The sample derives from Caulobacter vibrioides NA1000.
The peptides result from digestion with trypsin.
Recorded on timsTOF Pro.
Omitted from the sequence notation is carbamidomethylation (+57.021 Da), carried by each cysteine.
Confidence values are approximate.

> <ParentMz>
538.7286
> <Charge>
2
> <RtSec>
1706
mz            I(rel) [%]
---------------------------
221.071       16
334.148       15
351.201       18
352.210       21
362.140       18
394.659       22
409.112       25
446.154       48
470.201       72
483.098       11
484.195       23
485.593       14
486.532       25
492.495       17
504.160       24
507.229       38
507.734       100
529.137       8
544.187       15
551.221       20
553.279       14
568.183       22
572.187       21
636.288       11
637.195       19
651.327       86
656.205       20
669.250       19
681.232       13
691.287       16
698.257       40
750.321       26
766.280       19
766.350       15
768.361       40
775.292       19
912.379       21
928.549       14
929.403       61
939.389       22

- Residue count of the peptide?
  Residues: 8.

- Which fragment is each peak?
  m/z 351.201: y3
m/z 651.327: y5
m/z 766.350: y6
m/z 929.403: y7
m/z 912.379: y7-NH3

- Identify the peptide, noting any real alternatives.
  M(ox)YDNWGFK, very strong

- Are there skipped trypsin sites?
  It has none.

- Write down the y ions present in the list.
  y3, y5, y6 and y7.

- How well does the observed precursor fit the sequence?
  The deviation from the calculated m/z of 538.7289 is -0.6 ppm.

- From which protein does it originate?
  Bacterioferritin (CCNA_03371, A0A0H3CC54), residues 31 to 38.